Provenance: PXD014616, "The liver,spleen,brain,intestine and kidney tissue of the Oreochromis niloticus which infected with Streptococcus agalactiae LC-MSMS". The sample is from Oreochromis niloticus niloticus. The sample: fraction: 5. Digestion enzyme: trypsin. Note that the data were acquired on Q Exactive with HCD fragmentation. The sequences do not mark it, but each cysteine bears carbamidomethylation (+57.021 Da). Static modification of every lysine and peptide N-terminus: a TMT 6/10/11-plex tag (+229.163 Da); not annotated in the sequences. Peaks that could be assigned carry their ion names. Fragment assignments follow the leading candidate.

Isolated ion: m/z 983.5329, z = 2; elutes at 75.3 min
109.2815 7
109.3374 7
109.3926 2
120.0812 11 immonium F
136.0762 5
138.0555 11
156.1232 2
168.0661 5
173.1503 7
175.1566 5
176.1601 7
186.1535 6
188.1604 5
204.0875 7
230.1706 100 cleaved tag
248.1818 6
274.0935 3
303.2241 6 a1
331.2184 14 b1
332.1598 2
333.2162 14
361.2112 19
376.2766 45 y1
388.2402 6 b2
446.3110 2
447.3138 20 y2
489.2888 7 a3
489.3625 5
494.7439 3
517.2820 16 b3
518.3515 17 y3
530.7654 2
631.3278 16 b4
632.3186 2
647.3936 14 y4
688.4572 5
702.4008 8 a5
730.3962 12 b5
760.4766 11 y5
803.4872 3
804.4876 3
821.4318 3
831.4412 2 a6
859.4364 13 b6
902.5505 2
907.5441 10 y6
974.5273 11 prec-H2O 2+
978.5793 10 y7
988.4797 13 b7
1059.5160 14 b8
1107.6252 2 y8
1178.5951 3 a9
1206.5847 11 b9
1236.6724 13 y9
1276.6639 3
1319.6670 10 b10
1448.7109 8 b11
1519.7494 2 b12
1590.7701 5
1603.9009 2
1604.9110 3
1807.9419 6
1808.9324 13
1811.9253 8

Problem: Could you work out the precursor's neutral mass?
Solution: 1965.051 Da, obtained as 2 × (m/z − 1.00728).

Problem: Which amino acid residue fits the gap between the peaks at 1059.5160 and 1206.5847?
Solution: Observed 147.0687, residue mass 147.0684, matched to phenylalanine (F).

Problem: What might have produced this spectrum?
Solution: TGENVEEAFLEAAK
Posterior probability: 0.99

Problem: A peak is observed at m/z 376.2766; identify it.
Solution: The ion observed at m/z 376.2766 is y1. It represents the last residue (K), charge 1+.

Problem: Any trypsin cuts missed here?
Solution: The peptide contains none.